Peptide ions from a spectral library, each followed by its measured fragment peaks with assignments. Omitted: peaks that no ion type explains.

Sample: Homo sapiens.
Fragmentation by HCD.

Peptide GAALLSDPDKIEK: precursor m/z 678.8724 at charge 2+
• 129.0654 = 12 "b2"
• 129.1021 = 5 "y1-H2O"
• 130.0862 = 6 "y1-NH3"
• 147.1127 = 15 "y1"
• 157.1334 = 5 "int(AL-CO)"
• 172.1080 = 3 "a3"
• 185.1289 = 4 "int(AL)"
• 199.1800 = 9 "int(LL-CO)"
• 200.1026 = 97 "b3"
• 213.0879 = 3 "int(DP)"
• 227.1735 = 3 "int(LL)"
• 258.1443 = 10 "y2-H2O"
• 276.1560 = 4 "y2"
• 285.1911 = 38 "a4"
• 313.1862 = 53 "b4"
• 341.1805 = 18 "int(PDK)"
• 389.2368 = 4 "y3"
• 398.2730 = 21 "a5"
• 426.2694 = 15 "b5"
• 454.2678 = 9 "int(PDKI)"
• 517.3333 = 15 "y4"
• 522.7815 = 12 "y9 2+"
• 579.3237 = 13 "y10 2+"
• 583.3099 = 5 "int(PDKIE)"
• 614.8401 = 12 "y11 2+"
• 670.3624 = 4 "prec-NH3 2+"
• 711.3966 = 5 "y6-H2O"
• 729.4123 = 100 "y6"
• 827.4136 = 3 "y7-NH3"
• 844.4367 = 16 "y7"
• 913.4648 = 3 "y8-H2O"
• 931.4716 = 87 "y8"
• 1026.5487 = 5 "y9-H2O"
• 1044.5569 = 56 "y9"
• 1081.5936 = 5 "b11"
• 1210.6268 = 13 "b12"
Estimated confidence: confident, 99%

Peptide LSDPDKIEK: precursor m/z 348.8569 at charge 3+
• 129.1021 = 19 "y1-H2O"
• 130.0862 = 10 "y1-NH3"
• 147.1127 = 13 "y1"
• 173.1282 = 7 "a2"
• 175.0712 = 21 "int(SD-CO)"
• 183.1125 = 3 "b2-H2O"
• 185.0918 = 4 "int(DP-CO)"
• 201.1232 = 17 "b2"
• 203.0660 = 18 "int(SD)"
• 213.0863 = 8 "int(DP)"
• 244.1272 = 1 "int(DK)"
• 258.1447 = 6 "y2-H2O"
• 276.1547 = 6 "y2"
• 298.1389 = 5 "b3-H2O"
• 341.1820 = 10 "int(PDK)"
• 356.2048 = 20 "y6-H2O 2+"
• 365.2104 = 100 "y6 2+"
• 389.2393 = 9 "y3"
• 414.2147 = 1 "y7-NH3 2+"
• 422.7244 = 9 "y7 2+"
• 454.2655 = 14 "int(PDKI)"
• 466.2396 = 15 "y8 2+"
• 486.2516 = 4 "int(DKIE)"
• 517.3337 = 13 "y4"
• 583.3097 = 13 "int(PDKIE)"
• 614.3521 = 2 "y5-H2O"
• 632.3613 = 18 "y5"
• 656.3243 = 1 "b6"
• 711.4000 = 5 "y6-H2O"
• 729.4144 = 48 "y6"
Estimated confidence: confident, 99%

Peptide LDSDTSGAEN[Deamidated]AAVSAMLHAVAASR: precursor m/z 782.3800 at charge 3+
• 110.0716 = 7 "immonium H"
• 175.1185 = 9 "y1"
• 201.1232 = 17 "a2"
• 229.1185 = 43 "b2"
• 258.1082 = 10 "int(GAE)"
• 356.1992 = 18 "y7 2+"
• 404.2252 = 58 "y4"
• 503.2933 = 14 "y5"
• 532.2315 = 16 "b5"
• 557.2985 = 15 "y11 2+"
• 574.3297 = 59 "y6"
• 606.8307 = 14 "y12 2+"
• 642.3471 = 38 "y13 2+"
• 677.8642 = 15 "y14 2+"
• 711.3948 = 92 "y7"
• 735.3797 = 65 "y15 2+"
• 790.8950 = 21 "y16-H2O 2+"
• 799.9003 = 46 "y16 2+"
• 824.4752 = 19 "y8"
• 863.9318 = 49 "y18 2+"
• 907.4473 = 53 "y19 2+"
• 955.5192 = 39 "y9"
• 1026.5431 = 38 "y10"
• 1113.5798 = 100 "y11"
• 1212.6472 = 73 "y12"
• 1283.6991 = 17 "y13"
Estimated confidence: probable, 90%